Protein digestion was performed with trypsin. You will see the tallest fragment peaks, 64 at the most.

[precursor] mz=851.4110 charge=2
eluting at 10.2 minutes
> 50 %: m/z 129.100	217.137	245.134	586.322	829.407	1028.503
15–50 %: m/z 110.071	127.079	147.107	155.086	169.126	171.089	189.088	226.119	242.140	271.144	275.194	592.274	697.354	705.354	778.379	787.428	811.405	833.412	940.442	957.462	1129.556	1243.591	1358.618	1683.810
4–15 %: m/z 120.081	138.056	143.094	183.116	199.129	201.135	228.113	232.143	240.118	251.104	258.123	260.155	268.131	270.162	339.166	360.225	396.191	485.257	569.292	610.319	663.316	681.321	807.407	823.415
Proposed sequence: IMVDNTAQDQPENVK (99%)
Mods: none; Chemical formula: C70H116N20O27S; Bonds covered: 9 of 14; Neutral mass: 1700.807 Da; Order not shown by the fragments: I1-M2, D9-Q10, P11-E12, N13-K15
Interpreted peaks:
217.137	a2
226.119	internal-QP
245.134	b2
360.225	y3
569.292	y5-NH3
586.322	y5
697.354	y6-NH3
811.405	y7-H2O
829.407	y7
940.442	y8-NH3
957.462	y8
1028.503	y9
1129.556	y10
1243.591	y11
1358.618	y12